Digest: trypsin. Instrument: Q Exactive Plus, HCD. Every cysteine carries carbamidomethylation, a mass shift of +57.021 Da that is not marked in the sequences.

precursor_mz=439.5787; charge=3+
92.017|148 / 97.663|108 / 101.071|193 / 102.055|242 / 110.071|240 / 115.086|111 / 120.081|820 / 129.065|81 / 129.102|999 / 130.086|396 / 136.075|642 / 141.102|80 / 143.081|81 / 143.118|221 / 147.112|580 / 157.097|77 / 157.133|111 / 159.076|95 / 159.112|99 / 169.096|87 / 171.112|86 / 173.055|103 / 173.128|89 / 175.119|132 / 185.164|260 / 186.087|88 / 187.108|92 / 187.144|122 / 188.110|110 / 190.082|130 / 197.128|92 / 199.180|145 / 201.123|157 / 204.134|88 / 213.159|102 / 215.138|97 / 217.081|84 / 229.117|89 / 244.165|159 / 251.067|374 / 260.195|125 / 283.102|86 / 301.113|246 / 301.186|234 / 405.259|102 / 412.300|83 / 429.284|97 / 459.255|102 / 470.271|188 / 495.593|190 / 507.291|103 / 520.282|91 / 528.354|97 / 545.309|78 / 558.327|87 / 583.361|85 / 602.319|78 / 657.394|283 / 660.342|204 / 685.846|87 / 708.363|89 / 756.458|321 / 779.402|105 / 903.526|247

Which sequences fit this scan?
IDGQFVEVKGPK
P(correct): 99%

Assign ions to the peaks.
[(147.11, "y1"), (244.17, "y2"), (301.19, "y3"), (429.28, "y4"), (657.39, "y6"), (756.46, "y7"), (903.53, "y8"), (602.32, "y11++"), (229.12, "b2"), (129.10, "y1-H2O"), (130.09, "y1-NH3"), (507.29, "y9-H2O++"), (201.12, "a2"), (301.11, "internal DGQ"), (101.07, "Imm-Q"), (102.06, "Imm-E"), (120.08, "Imm-F")]

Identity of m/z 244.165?
You are looking at y2 at m/z 244.165, which corresponds to the last 2 residues (PK), charge 1+.

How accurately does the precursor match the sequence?
m/z (calc) = 439.5785; error = +0.5 ppm.

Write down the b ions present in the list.
b2.